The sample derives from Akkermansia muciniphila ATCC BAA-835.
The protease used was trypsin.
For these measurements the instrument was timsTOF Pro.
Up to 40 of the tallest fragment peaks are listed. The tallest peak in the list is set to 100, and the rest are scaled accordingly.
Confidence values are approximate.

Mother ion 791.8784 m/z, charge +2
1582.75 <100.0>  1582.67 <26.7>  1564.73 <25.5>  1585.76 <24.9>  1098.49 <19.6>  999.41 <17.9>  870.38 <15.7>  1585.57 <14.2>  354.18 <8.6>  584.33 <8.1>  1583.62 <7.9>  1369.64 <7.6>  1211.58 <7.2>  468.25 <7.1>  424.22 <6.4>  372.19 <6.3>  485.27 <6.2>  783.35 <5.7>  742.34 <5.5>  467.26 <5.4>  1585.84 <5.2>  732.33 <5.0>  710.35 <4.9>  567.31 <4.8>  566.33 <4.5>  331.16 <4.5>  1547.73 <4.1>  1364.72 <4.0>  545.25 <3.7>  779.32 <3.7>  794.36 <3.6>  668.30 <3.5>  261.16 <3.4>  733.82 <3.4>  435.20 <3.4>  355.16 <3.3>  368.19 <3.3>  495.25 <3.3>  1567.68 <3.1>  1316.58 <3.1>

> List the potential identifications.
VNGTIVEC[Carbamidomethyl]NTAYGGK
Confidence: very high

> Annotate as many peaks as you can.
261.16 [y3] | 424.22 [y4] | 495.25 [y5] | 710.35 [y7] | 870.38 [y8] | 999.41 [y9] | 1098.49 [y10] | 1211.58 [y11] | 1369.64 [y13] | 742.34 [y14++] | 372.19 [b4] | 485.27 [b5] | 584.33 [b6] | 733.82 [y14-NH3++] | 354.18 [b4-H2O] | 355.16 [b4-NH3] | 467.26 [b5-H2O] | 468.25 [b5-NH3] | 566.33 [b6-H2O] | 567.31 [b6-NH3] | 783.35 [p-NH3++] | 1582.75 [p]

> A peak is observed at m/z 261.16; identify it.
Peak at m/z 261.16, assigned y3: the last 3 residues (GGK), charge 1+.

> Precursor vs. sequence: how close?
The theoretical m/z is 791.8801, which gives an error of -2.2 ppm.